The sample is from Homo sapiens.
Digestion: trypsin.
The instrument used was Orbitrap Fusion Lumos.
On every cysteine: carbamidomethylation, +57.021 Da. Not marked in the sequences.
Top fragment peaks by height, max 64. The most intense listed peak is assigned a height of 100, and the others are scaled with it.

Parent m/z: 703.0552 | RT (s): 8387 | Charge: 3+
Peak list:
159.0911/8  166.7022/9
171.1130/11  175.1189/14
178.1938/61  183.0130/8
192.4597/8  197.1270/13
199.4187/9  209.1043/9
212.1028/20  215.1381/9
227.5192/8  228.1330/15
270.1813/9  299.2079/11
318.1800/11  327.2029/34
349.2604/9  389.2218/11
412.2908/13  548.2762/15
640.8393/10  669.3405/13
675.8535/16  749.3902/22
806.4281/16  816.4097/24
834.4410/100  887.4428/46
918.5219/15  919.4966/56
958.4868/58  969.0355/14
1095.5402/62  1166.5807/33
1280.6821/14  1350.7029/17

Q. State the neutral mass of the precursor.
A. In daltons, 2106.144, from (m/z − 1.00728) × 3.

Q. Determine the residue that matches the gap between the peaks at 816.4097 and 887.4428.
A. The peaks are 71.0331 apart, matching alanine (A) with residue mass 71.0371.

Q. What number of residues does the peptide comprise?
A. Length: 21 residues.

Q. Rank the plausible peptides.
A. {"GLVGIGLFALAHAAFSAAQHR": "99%"}

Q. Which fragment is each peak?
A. b2 (171.1130); y1 (175.1189); AH internal (209.1043); GIG internal (228.1330); b3 (270.1813); a4 (299.2079); GLF internal (318.1800); b4 (327.2029); y10^2 (548.2762); y6 (669.3405); y13^2 (675.8535); y14^2 (749.3902); y7 (816.4097); y16^2 (834.4410); y8 (887.4428); y18^2 (919.4966); y9 (958.4868); y19^2 (969.0355); y10 (1095.5402); y11 (1166.5807); y13 (1350.7029)

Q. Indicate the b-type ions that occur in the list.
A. b2, b3 and b4.

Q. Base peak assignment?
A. The signal at m/z 834.4410 is annotated y16^2: the last 16 residues (GLFALAHAAFSAAQHR), charge 2+.

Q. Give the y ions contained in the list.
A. y1, y6, y7, y8, y9, y10, y11, y13, y14, y16, y18 and y19.

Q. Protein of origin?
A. ER membrane protein complex subunit 5 (MMGT1, Q8N4V1), residues 8 to 28.